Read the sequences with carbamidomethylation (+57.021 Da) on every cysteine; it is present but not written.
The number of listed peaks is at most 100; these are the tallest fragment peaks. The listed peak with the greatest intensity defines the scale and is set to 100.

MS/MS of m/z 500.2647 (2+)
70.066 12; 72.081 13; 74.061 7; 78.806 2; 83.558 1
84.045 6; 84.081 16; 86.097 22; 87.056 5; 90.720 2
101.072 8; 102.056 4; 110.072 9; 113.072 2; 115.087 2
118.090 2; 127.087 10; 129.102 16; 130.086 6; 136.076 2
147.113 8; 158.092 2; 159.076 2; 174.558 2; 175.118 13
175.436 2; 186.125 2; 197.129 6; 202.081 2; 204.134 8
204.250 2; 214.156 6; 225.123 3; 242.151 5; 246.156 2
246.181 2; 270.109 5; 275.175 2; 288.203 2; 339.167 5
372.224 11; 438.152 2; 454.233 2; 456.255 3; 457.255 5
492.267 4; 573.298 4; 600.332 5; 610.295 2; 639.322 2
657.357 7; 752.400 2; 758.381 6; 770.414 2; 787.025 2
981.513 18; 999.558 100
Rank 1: QLNASNPAGK, probability 0.99
Modified residues: none; Chemical formula: C41H70N14O15; Calculated mass: 998.5145 Da; Error: +0.3 ppm; Share of listed intensity explained: 38%; Backbone bonds with an ion: 6 of 9; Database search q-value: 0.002
Peak annotations: y1 = 147.113, y2 = 204.134, y3 = 275.175, y4 = 372.224, y6 = 573.298, y8 = 758.381, b2 = 242.151, y1-H2O = 129.102, y1-NH3 = 130.086, y2-H2O = 186.125, b2-NH3 = 225.123, b3-NH3 = 339.167, b6-H2O = 610.295, a1 = 101.072, a2 = 214.156, imm P = 70.066, imm Q-NH3 = 84.045, imm K-NH3 = 84.081, imm L/I = 86.097, imm N = 87.056

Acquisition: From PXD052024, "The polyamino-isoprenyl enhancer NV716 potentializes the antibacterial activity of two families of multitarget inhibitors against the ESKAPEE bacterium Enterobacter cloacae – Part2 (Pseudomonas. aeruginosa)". Sample from Pseudomonas aeruginosa BWHPSA046. Cleavage enzyme: trypsin. Instrument = Q Exactive Plus. The peak lists were processed by MaxQuant, which moves fragments of known charge to their 1+ m/z.